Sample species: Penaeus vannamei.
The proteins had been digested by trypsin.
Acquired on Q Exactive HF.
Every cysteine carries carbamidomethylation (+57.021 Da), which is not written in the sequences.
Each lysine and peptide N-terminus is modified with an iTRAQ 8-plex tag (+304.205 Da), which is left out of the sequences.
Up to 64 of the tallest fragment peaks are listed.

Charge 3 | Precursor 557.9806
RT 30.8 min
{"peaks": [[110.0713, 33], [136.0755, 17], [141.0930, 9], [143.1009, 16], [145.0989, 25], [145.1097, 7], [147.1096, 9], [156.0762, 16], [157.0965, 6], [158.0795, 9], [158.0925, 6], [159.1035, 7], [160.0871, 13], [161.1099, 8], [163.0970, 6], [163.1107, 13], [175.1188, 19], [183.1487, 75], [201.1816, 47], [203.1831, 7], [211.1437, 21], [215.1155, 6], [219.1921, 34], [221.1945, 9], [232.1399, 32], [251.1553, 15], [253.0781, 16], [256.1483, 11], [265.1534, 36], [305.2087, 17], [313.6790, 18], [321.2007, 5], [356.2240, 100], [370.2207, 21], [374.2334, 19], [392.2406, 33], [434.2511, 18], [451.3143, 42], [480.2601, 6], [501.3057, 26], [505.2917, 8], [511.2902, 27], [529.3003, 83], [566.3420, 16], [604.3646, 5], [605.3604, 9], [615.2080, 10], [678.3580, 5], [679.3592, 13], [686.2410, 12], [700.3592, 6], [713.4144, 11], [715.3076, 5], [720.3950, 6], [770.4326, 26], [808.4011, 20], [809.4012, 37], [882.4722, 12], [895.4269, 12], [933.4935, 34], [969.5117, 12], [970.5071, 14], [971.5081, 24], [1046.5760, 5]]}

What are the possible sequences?
SHPIYGFDK
Confidence in the match: 99%

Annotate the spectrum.
immonium H = 110.07, immonium Y = 136.08, b2-18(2+) = 256.15, b2(2+) = 265.15, cleaved tag = 305.21, b3(2+) = 313.68, b4(2+) = 370.22, b1 = 392.24, y1 = 451.31, b6(2+) = 480.26, a2 = 501.31, b2-18 = 511.29, b2 = 529.30, y2 = 566.34, y3 = 713.41, y4 = 770.43, y5 = 933.49, y6 = 1046.58

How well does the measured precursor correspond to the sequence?
Since the calculated m/z is 557.9820, the error works out to -2.5 ppm.